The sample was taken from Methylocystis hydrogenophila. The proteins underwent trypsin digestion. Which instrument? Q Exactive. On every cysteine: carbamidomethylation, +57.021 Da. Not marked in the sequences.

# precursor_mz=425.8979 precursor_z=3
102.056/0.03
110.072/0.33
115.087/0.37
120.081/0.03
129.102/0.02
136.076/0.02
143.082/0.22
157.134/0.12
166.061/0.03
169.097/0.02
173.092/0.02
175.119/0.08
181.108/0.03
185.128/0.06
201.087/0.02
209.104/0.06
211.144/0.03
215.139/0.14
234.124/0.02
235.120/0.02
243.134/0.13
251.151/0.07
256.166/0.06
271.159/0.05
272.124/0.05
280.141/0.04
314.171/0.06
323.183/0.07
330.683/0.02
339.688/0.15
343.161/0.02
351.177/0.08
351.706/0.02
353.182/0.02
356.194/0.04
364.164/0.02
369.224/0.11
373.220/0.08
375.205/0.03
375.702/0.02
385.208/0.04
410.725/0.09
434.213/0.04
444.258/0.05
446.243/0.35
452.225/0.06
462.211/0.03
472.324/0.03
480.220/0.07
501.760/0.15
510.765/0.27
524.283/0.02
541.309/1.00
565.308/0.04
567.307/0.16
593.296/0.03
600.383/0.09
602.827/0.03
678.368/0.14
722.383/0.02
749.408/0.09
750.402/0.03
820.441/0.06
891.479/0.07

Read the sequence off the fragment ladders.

The uncharged mass of the precursor at m/z 425.8979 (3+) is 1274.672 Da.

y-ion series, C-terminus onward, starting at 19.018 (water plus a proton):
y1 175.119: +156.101 = R
y3 373.220: +198.101 = a gap that fits P + T (order open)
y4 444.258: +71.038 = A
y5 541.309: +97.051 = P
y6 678.368: +137.059 = H
y7 749.408: +71.040 = A
y8 820.441: +71.033 = A
y9 891.479: +71.038 = A
Whole peptide (MH+) minus the last y ion: 384.20 = a gap, left open

The b series goes from the N-terminus, and its starting value is a proton (1.007):
b2 143.082: +142.075 = perhaps A + A
b3 256.166: +113.084 = L/I
b4 385.208: +129.042 = E

These steps get as far as {142.075}LEAAAHPA{198.101}R, leaving the gaps open. L stands for leucine or isoleucine, which have the same mass.

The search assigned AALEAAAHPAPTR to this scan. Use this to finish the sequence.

AA accounts for the 142.075 gap (calc. 142.074).
PT accounts for the 198.101 gap (calc. 198.100).
Total: 1274.673 Da calculated, 1274.672 Da from the precursor.

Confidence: 0.99
What each peak is: Imm-E (102.056), Imm-H (110.072), a2 (115.087), b2 (143.082), int. AL-CO (157.134), int. PA (169.097), int. EA-CO (173.092), y1 (175.119), int. AH-CO (181.108), int. AL (185.128), int. EA (201.087), int. AH (209.104), int. LE-CO (215.139), int. HP (235.120), int. LE (243.134), b3 (256.166), y5^2 (271.159), int. EAA (272.124), int. AAH (280.141), int. ALE (314.171), y6-H2O^2 (330.683), y6^2 (339.688), int. EAAA (343.161), int. AAAH (351.177), y3-NH3 (356.194), y3 (373.220), y7^2 (375.205), b4 (385.208), y8^2 (410.725), y4 (444.258), y9^2 (446.243), y10-H2O^2 (501.760), y10^2 (510.765), y5-NH3 (524.283), y5 (541.309), y11^2 (567.307), y12^2 (602.827), y6 (678.368), y7 (749.408), y8 (820.441), y9 (891.479)